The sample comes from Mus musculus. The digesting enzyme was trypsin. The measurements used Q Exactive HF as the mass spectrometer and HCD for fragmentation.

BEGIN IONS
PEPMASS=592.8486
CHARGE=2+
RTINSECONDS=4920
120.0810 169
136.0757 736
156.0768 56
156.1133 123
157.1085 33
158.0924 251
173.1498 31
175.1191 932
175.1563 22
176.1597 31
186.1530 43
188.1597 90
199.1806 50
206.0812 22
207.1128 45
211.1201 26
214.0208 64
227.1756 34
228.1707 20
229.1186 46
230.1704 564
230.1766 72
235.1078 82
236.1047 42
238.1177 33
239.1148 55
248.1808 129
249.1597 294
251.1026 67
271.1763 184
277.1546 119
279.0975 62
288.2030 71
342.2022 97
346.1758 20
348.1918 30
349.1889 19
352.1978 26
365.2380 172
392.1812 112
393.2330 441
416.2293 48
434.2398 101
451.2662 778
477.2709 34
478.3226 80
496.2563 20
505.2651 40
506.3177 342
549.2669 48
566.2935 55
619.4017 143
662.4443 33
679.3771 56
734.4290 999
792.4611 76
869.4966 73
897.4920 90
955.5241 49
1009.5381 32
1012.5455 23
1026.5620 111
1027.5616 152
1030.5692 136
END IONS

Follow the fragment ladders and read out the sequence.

Taking the precursor at m/z 592.8486 with its charge of 2+, we get a neutral mass of 1183.683 Da.

Take water plus a proton (19.018) as the start and read the y series from the C-terminus:
y1 175.1191: +156.1013 = R
y2 288.2030: +113.0839 = L/I
y3 451.2662: +163.0632 = Y
y4 566.2935: +115.0273 = D
y5 679.3771: +113.0836 = L/I
y6 792.4611: +113.0840 = L/I
Last y ion to whole peptide (MH+): 392.23 = Y with the terminal +229.16

Starting from a proton (1.007), the b series reads from the N-terminus:
b1 393.2330: +392.2257 = Y with the terminal +229.16
b2 506.3177: +113.0847 = L/I
b3 619.4017: +113.0840 = L/I
b4 734.4290: +115.0273 = D
b5 897.4920: +163.0630 = Y
Spacing between the final b ion and MH+ minus water: 269.19 = a gap, perhaps L/I + R

Record: peptide (+229.16)-YILDYLR, matched; mass 1183.680 Da, calculated. The ladders do not distinguish L from I.

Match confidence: 0.99
Peaks accounted for: imm Y 136.08, y1-H2O 157.11, y1-NH3 158.09, y1 175.12, int. IL-CO 199.18, int. IL 227.18, int. LD 229.12, intact tag 230.17, int. YL-CO 249.16, int. DY-CO 251.10, y2-NH3 271.18, int. YL 277.15, int. DY 279.10, y2 288.20, int. ILD 342.20, a1 365.24, int. LDY 392.18, b1 393.23, y3-NH3 434.24, y3 451.27, a2 478.32, int. ILDY 505.27, b2 506.32, y4-NH3 549.27, y4 566.29, b3 619.40, y5 679.38, b4 734.43, y6 792.46, a5 869.50, b5 897.49